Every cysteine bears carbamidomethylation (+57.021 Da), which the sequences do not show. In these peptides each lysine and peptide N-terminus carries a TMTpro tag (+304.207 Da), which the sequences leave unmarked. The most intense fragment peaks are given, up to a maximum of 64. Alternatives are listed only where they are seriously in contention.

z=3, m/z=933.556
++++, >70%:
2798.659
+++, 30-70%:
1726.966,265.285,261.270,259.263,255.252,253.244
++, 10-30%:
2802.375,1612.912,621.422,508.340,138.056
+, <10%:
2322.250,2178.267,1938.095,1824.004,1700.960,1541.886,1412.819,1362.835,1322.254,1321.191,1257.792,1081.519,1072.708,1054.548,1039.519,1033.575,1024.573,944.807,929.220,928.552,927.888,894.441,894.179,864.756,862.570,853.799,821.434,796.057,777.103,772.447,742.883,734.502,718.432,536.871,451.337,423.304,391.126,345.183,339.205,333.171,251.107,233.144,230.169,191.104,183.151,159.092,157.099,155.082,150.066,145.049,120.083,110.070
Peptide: KEALTFDQANPIQILGK (99%)
Formula: C109[13C]21H215N25[15N]6O35; Matched intensity: 39%; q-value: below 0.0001; Protein match: Phospholipase A-2-activating protein (Plaa, G3HH63); Taxon: Cricetulus griseus
Fragment ions: y2 +GK at 508.340, y3 +L at 621.422, y4 +I at 734.502, y5 +Q at 862.570, y7 +PI at 1072.708, y9 +AN at 1257.792, b8 at 1541.886, b9 +A at 1612.912, b10 +N at 1726.966, b11 +P at 1824.004, b14 +IQI at 2178.267, b13-17(2+) at 1024.573, p-17(3+) at 927.888, p at 2798.659, int PIQ at 339.205, Imm-F at 120.083

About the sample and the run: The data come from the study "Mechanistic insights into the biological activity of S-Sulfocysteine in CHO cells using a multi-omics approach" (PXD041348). Species sampled: Cricetulus griseus. Experimental condition: run type: fraction series; strain: CHO-K1 GS; material: cells; extract: tryptic peptides, high pH reversed-phase fraction; fraction: fraction 4. The protease here was trypsin. Acquisition was done on timsTOF Pro.